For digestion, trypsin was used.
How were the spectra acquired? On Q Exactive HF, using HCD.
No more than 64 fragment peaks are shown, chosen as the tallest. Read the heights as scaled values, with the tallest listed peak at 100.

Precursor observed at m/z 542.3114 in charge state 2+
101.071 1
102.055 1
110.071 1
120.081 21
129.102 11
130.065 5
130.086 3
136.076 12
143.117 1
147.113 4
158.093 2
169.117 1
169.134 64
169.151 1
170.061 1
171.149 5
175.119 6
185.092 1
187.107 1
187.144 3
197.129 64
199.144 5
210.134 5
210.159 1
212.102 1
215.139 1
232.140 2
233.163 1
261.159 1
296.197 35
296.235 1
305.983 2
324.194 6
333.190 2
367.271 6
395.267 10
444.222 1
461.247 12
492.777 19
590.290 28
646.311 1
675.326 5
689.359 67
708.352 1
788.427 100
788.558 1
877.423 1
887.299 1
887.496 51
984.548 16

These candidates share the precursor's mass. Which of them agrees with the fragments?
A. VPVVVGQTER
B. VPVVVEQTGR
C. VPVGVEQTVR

Selected: B, VPVVVEQTGR. The counts of b and y ions that match are 10 for A, 13 for B and 7 for C.

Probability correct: 0.99
Peak assignments: 175.119 = y1, 232.140 = y2, 333.190 = y3, 461.247 = y4, 590.290 = y5, 689.359 = y6, 788.427 = y7, 887.496 = y8, 984.548 = y9, 492.777 = y9(2+), 197.129 = b2, 296.197 = b3, 395.267 = b4, 158.093 = y1-17, 444.222 = y4-17, 169.134 = a2, 367.271 = a4, 171.149 = int(VV-28), 199.144 = int(VV), 101.071 = Imm-Q, 102.055 = Imm-E